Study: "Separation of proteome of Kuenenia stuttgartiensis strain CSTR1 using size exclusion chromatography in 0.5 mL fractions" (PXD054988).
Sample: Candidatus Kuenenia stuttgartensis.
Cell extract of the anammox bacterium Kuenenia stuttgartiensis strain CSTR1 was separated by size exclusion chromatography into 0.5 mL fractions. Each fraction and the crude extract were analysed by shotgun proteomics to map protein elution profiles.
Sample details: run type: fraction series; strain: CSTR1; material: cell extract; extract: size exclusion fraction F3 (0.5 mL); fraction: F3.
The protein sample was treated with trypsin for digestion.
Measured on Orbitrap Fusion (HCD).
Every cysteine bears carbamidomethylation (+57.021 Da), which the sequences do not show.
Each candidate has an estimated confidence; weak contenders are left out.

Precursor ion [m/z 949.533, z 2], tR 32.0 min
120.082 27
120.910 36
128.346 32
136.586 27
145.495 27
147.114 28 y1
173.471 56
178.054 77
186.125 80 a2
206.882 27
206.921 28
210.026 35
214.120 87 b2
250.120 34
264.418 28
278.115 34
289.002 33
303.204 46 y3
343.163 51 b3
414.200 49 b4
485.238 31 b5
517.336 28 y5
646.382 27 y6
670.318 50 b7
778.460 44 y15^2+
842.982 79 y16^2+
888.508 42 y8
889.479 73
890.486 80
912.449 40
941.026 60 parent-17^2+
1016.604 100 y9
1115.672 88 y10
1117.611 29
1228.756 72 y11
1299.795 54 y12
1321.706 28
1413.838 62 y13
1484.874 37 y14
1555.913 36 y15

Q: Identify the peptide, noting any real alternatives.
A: NVEAANALVKEIETLGVK - near certain, 99%

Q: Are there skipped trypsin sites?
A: Yes: after K10 (1 in all).